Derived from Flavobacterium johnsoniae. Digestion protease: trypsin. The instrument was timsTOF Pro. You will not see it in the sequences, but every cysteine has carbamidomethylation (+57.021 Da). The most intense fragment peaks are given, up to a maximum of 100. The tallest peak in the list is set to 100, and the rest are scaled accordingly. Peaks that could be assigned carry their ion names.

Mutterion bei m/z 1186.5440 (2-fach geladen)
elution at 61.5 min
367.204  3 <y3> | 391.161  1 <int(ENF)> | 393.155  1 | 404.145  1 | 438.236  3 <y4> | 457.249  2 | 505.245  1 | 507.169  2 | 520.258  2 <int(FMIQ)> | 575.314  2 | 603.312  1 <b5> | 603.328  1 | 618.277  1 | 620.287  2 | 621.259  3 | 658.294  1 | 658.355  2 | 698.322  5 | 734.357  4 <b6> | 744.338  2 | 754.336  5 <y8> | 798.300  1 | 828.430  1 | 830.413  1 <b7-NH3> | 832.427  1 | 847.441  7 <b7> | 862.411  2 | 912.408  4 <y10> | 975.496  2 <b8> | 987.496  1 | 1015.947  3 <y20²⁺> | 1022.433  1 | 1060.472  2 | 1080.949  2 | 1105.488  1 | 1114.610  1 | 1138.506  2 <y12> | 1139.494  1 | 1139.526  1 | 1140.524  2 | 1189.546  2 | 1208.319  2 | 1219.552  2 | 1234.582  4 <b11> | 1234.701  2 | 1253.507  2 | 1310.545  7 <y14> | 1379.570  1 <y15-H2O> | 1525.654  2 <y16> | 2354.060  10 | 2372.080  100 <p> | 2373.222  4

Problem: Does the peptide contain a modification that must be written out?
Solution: No reportable modification.

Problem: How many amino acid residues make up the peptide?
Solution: Number of residues: 23.

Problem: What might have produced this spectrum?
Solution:
  VIENFMIQSGDPEGTGSGDAGYK (prob. 0.99)

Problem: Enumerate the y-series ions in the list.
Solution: y3, y4, y8, y10, y12, y14, y16 and y20.

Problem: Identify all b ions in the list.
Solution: b5, b6, b7, b8 and b11.

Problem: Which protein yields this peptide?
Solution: peptidylprolyl isomerase (ppiA, Q8KRN3), residues 85 to 107; it is shared, with other genes numbering 1.

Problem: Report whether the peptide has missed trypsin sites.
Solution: No missed cleavages.